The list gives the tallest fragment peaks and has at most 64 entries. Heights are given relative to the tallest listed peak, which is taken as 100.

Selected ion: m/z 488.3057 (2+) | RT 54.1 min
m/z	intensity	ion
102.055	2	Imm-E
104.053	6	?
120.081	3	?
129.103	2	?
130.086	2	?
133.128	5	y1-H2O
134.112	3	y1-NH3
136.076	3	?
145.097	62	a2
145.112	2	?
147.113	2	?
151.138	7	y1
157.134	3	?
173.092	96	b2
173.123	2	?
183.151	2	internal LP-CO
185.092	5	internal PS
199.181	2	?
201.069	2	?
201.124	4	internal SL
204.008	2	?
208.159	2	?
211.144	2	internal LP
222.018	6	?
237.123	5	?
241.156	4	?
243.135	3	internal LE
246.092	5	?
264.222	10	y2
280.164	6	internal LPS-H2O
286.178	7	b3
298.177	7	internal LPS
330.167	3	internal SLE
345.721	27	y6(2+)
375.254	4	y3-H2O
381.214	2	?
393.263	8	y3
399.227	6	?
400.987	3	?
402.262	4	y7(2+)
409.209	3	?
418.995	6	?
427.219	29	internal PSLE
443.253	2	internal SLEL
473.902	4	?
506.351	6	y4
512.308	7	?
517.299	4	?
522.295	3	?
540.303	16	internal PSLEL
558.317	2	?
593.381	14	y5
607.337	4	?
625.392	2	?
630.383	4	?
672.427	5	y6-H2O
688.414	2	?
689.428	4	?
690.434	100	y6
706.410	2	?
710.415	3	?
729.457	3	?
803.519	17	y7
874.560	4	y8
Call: TALPSLELK[+4.0251] 0.99
Mods: a SILAC label on K9 | Molecular formula: C44H74[2H]4N10O14 | Intensity explained: 79% | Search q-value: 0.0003 | Source protein: ATP synthase subunit s, mitochondrial (DMAC2L, Q99766) | Position in protein: 188-196 | Organism: Homo sapiens | Precursor neutral mass: 974.597 Da | Order taken from the database: none

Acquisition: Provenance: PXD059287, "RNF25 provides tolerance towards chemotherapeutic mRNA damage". The sample is from Homo sapiens. Experimental condition: strain: HAP1; material: cells; dose: 5 µM; time: 4 hours; extract: diGly (ubiquitin remnant) peptide enrichment. Digestion: trypsin. Instrument and fragmentation method: Q Exactive Plus, HCD.